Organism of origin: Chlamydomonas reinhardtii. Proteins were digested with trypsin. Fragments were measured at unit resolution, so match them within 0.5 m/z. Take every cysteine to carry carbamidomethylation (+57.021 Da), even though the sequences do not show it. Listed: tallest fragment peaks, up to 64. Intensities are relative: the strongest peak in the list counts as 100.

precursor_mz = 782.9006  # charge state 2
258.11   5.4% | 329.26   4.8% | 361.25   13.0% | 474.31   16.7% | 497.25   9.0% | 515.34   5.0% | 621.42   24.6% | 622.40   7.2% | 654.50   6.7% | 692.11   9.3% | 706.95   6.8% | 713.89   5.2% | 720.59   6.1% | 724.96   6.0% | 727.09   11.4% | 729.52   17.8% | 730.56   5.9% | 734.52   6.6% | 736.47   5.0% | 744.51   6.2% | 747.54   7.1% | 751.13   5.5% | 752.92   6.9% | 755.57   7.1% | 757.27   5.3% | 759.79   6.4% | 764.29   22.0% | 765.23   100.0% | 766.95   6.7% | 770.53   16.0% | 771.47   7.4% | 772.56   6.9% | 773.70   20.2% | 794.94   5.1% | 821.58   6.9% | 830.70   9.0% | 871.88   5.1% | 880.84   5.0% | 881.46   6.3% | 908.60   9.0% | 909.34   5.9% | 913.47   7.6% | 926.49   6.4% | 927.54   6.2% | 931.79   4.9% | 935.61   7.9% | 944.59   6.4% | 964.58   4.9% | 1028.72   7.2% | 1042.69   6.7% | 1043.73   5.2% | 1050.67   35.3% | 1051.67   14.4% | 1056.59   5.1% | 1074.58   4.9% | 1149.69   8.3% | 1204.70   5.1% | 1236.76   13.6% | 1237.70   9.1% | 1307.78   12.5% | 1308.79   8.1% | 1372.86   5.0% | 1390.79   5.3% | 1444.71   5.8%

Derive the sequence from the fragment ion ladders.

In neutral form, the 2+ precursor at m/z 782.9006 has a mass of 1563.787 Da.

y series | from C-terminus | start H2O + H+ (19.018):
y2 361.25: +342.23 = possibly R + W (order not shown)
y3 474.31: +113.06 = L/I
y4 621.42: +147.11 = F
y5 734.52: +113.10 = L/I
y6 821.58: +87.06 = S
y7 935.61: +114.03 = N
y8 1050.67: +115.06 = D
y9 1149.69: +99.02 = V
y10 1236.76: +87.07 = S
y11 1307.78: +71.02 = A
Taking the last y ion from MH+ leaves 257.01 = possibly A + W, or C(+57.02) + P, or E + K/Q, or R + T (order not shown)

Series: b; read from: N-terminus; start: a proton (1.007):
b2 258.11: +257.10 = possibly A + W, or C(+57.02) + P, or E + K/Q, or R + T (order not shown)
b3 329.26: +71.15 = A
b? 515.34: +186.08 = possibly W, or A + D, or E + G, or S + V (order not shown)
b? 744.51: +229.17 = possibly D + N, or K/Q + T (order not shown)
b? 944.59: +200.08 = possibly A + E, or L/I + S, or T + V (order not shown)
b? 1204.70: +260.11 = possibly E + M, or F + L/I, or L/I + M(+15.99), or P + Y (order not shown)
b? 1390.79: +186.09 = W
Last b ion to MH+ minus water: 155.99 = R

So far the sequence reads <gap 257.10>ASVDNSLFLWR, with masses in place of the unread parts. L = Leu or Ile.

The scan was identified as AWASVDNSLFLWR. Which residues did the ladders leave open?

- AW: calculated 257.116, observed 257.10
The whole peptide comes to 1563.783 Da, against 1563.787 measured.

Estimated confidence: 99%
Annotated peaks:
b2 258.11
b3 329.26
y2 361.25
y3 474.31
b5-18 497.25
b5 515.34
y4 621.42
y4+i 622.40
y11^2 654.50
y5 734.52
b7 744.51
y12^2 747.54
y6 821.58
b9-18 926.49
y7 935.61
b9 944.59
y8 1050.67
y8+i 1051.67
b10-17 1074.58
y9 1149.69
b11 1204.70
y10 1236.76
y10+i 1237.70
y11 1307.78
y11+i 1308.79
b12-18 1372.86
b12 1390.79